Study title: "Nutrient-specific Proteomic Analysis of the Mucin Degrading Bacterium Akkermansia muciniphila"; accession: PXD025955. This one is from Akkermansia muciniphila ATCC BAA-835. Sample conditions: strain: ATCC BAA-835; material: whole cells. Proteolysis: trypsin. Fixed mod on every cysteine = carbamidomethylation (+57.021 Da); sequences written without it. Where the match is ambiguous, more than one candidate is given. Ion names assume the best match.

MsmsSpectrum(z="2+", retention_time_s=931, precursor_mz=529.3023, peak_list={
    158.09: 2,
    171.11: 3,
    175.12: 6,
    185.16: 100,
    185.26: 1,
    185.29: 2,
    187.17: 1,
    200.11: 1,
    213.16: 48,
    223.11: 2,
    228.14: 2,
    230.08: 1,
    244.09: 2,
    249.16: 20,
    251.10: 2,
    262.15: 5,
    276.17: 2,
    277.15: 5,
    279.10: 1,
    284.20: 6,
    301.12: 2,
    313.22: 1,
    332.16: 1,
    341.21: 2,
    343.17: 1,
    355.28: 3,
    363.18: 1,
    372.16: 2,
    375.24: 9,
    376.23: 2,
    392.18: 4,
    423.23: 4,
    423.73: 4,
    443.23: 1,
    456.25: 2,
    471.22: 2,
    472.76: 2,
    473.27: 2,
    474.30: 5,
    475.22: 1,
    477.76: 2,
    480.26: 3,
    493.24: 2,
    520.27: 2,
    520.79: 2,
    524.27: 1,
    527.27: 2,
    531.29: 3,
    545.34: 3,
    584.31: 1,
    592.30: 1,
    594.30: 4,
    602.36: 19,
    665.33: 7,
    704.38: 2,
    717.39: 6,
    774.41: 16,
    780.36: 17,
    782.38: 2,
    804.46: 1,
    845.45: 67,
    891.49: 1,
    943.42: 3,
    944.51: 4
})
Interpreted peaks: 158.09 [y1-17] | 171.11 [internal-VA] | 175.12 [y1] | 185.16 [a2] | 213.16 [b2] | 230.08 [internal-GDG] | 244.09 [internal-AGD] | 262.15 [y2] | 284.20 [b3] | 301.12 [internal-AGDG] | 313.22 [a4] | 341.21 [b4] | 375.24 [y3] | 423.23 [y9^2] | 456.25 [b5] | 472.76 [y10^2] | 474.30 [y4] | 520.79 [p-17^2] | 545.34 [y5] | 584.31 [b7] | 602.36 [y6] | 717.39 [y7] | 774.41 [y8] | 845.45 [y9] | 944.51 [y10]
Best candidate: LVAGDGAVLSR [almost certain, 99%]
Molecular formula: C45H80N14O15
Theoretical neutral mass: 1056.5928 Da
Precursor error: -2.6 ppm
Intensity explained: 73%
Bonds covered: 10 of 10
From protein: Outer membrane autotransporter barrel domain protein (Amuc_1114, B2UR55)
Position in protein: 146-156
Taxon: Akkermansia muciniphila
Order not fixed by the main ion series: none